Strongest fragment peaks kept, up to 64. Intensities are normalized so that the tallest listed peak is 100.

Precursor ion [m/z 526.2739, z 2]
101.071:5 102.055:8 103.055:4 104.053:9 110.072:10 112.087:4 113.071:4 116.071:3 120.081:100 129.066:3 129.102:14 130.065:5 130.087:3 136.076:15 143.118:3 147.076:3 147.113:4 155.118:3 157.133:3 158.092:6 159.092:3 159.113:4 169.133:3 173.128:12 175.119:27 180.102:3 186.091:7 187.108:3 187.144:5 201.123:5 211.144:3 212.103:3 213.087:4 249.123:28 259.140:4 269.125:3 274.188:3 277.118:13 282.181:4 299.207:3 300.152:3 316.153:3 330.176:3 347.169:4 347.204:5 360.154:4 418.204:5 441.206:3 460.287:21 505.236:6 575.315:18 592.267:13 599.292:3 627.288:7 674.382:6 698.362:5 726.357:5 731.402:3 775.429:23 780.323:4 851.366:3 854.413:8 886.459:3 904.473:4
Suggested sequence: FETVDLATR
Match probability: 99%
Elemental formula: C46H74N12O16
Monoisotopic mass: 1050.5346 Da
Precursor mass error: -1.3 ppm
Share of listed intensity explained: 61%
Bonds covered: 7 of 8
Order taken from the database: A7-T8
Annotated peaks:
102.06,E immonium
112.09,R-NH3 immonium
120.08,F immonium
158.09,y1-NH3
173.13,int(TV-CO)
175.12,y1
201.12,int(TV)
249.12,a2
259.14,y2-NH3
277.12,b2
316.15,int(TVD)
330.18,y3-NH3
347.20,y3
360.15,b3-H2O
460.29,y4
575.32,y5
592.27,b5
674.38,y6
775.43,y7
886.46,y8-H2O
904.47,y8

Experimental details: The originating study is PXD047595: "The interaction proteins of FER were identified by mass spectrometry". The sample under study is from Arabidopsis thaliana. Conditions of this sample: genotype: FER-GFP transgenic; treatment: FER-GFP pull-down. Proteins were proteolysed with trypsin. Instrument used: Q Exactive Plus. Fragmentation used: HCD.